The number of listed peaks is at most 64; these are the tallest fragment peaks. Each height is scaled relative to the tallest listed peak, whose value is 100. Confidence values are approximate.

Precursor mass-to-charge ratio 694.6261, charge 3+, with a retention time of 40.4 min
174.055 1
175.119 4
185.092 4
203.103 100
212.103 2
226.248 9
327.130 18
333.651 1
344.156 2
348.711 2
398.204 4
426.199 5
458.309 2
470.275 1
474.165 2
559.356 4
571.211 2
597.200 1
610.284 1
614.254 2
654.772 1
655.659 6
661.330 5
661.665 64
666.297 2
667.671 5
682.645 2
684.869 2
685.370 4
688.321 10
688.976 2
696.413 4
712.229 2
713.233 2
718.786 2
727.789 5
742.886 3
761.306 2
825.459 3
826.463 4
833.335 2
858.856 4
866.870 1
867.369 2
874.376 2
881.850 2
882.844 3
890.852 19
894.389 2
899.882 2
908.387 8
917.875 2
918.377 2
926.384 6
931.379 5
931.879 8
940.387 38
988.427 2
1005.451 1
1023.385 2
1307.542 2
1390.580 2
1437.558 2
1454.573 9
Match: KKDEEEDNW(kyn)EM(ox)PGGDVPS
Reliability: 40%
Neutral mass: 2080.856 Da
Marked peaks:
mz,ion
203.103,y2
940.387,b16^2
890.852,b15^2
327.130,int(PGGD)
1454.573,b11
931.879,b16-NH3^2
426.199,int(PGGDV)
727.789,b11^2
931.379,b16-H2O^2
185.092,y2-H2O
874.376,b7
1390.580,b11-CH4SO
1307.542,b10
881.850,b15-H2O^2
212.103,int(PGG)
833.335,b14^2
1437.558,b11-NH3
988.427,b8
718.786,b11-H2O^2
610.284,y7-H2O

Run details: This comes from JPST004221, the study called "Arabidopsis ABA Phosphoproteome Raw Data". Sample from Arabidopsis thaliana. Sample conditions: strain: Col-0; genotype: wild type; material: shoot; treatment: abscisic acid (ABA); dose: 50 µM; time: 90 min; extract: phosphopeptide enrichment (HAMMOC). Peptides were produced with trypsin as the protease. Spectra were acquired by HCD fragmentation; the instrument was Q Exactive.